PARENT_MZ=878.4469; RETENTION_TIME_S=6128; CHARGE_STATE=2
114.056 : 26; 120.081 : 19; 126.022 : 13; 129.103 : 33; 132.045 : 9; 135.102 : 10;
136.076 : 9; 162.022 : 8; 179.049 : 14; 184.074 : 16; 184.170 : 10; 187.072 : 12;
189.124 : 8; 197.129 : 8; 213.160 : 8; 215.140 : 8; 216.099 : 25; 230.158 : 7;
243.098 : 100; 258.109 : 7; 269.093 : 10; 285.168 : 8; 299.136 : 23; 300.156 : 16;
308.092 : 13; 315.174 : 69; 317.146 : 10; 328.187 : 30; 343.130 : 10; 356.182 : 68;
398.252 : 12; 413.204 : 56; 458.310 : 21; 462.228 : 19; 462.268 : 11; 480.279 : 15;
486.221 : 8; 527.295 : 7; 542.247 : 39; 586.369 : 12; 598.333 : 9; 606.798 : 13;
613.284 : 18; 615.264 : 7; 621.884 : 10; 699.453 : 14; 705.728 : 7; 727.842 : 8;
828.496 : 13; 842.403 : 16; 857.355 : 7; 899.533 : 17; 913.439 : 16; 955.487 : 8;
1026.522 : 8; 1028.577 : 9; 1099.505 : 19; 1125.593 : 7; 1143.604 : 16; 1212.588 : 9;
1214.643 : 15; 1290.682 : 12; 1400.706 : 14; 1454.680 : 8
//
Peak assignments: 114.06 b1, 187.07 GE internal, 189.12 y2, 213.16 LV internal, 243.10 b2, 258.11 GEA internal, 285.17 QR internal, 300.16 ELG internal, 328.19 a3, 356.18 b3, 398.25 LQR internal, 413.20 b4, 458.31 y4, 527.30 ELQR internal, 542.25 b5, 586.37 y5, 613.28 b6, 699.45 y6, 727.84 b13²⁺, 828.50 y7, 857.36 b8, 899.53 y8, 1028.58 y9, 1125.59 y10-H2O, 1143.60 y10, 1214.64 y11, 1400.71 y13, 1454.68 b13
Call: (ac)-AELGEADEAELQRLVA (prob. 0.99)
Elemental formula: C74H122N20O29
Calculated mass: 1754.8687 Da
Precursor error: +6.0 ppm
Share of listed intensity explained: 53%
From protein: Mitochondrial import inner membrane translocase subunit Tim8 B (Timm8b, P62077)
Residues: 2-17
Protein's organism: Mus musculus
Neutral mass: 1754.879 Da

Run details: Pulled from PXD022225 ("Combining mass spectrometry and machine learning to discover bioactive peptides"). The sample was obtained from Mus musculus. Sample preparation did not include digestion with a protease. Frag. method: HCD.